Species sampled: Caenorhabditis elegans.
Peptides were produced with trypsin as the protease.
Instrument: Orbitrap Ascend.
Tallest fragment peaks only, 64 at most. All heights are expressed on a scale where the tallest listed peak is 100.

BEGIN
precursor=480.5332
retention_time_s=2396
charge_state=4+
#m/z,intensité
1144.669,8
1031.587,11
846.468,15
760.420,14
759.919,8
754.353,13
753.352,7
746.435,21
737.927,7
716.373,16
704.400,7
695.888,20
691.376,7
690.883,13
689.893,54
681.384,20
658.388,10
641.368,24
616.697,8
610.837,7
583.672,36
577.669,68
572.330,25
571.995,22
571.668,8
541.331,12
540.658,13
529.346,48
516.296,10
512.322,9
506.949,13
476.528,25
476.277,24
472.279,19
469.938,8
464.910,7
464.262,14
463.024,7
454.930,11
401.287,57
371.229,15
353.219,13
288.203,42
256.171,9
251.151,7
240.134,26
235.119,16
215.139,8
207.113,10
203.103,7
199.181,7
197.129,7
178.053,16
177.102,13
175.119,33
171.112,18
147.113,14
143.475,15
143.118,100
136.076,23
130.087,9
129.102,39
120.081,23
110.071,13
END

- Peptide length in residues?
  16 residues.

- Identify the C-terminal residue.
  That is arginine (R).

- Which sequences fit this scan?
  1. AVEKLPHLK(+57.02)STEQLLR (prob. 90%)

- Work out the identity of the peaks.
  imm. H = 110.071, a2 = 143.118, b2 = 171.112, y1 = 175.119, int. PH = 235.119, int. HL = 251.151, y2 = 288.203, int. EKL-H2O = 353.219, int. EKL = 371.229, y3 = 401.287, b12+++ = 464.262, precursor-NH3++++ = 476.277, precursor-NH3++++ M+1 = 476.528, b13+++ = 506.949, y4-NH3 = 512.322, y8++ = 516.296, y4 = 529.346, y13+++ = 540.658, b5 = 541.331, b10-NH3++ = 572.330, y14+++ = 583.672, y15+++ = 616.697, y10++ = 641.368, y5 = 658.388, y11-NH3++ = 681.384, y11++ = 689.893, b12++ = 695.888, y12-NH3++ = 737.927, y12++ = 746.435, b13++ = 759.919, b13++ M+1 = 760.420, y7 = 846.468, y8 = 1031.587, y9 = 1144.669

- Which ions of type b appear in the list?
  b2, b5, b12 and b13.